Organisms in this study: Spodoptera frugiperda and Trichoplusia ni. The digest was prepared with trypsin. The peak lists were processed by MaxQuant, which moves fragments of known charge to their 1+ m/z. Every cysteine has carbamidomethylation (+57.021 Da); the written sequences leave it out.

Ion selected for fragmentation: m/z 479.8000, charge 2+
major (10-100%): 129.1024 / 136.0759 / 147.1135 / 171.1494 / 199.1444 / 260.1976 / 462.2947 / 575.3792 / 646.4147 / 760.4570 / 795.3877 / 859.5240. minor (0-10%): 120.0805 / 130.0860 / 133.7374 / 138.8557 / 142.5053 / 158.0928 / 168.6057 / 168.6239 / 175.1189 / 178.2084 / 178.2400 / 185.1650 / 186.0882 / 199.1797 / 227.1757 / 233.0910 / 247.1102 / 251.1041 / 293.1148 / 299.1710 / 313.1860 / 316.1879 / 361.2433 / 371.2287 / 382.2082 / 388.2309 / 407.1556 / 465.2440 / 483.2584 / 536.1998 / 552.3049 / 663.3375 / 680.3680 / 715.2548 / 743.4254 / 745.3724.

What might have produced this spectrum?
- VVNALTTIK, probability 0.99

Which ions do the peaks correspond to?
760.4570: y7
171.1494: a2
199.1444: b2
859.5240: y8
462.2947: y4
147.1135: y1
646.4147: y6
260.1976: y2
575.3792: y5
129.1024: y1-H2O
743.4254: y7-NH3
299.1710: int NAL
130.0860: y1-NH3
361.2433: y3
158.0928: int NA-CO
313.1860: b3
316.1879: int LTT
186.0882: int NA

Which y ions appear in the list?
y1, y2, y3, y4, y5, y6, y7 and y8.

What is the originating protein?
DNA excision repair protein ERCC-1 (LOC118268693, A0A9R0EK27, Spodoptera frugiperda), residues 187 to 195; it is shared, with other genes numbering 2.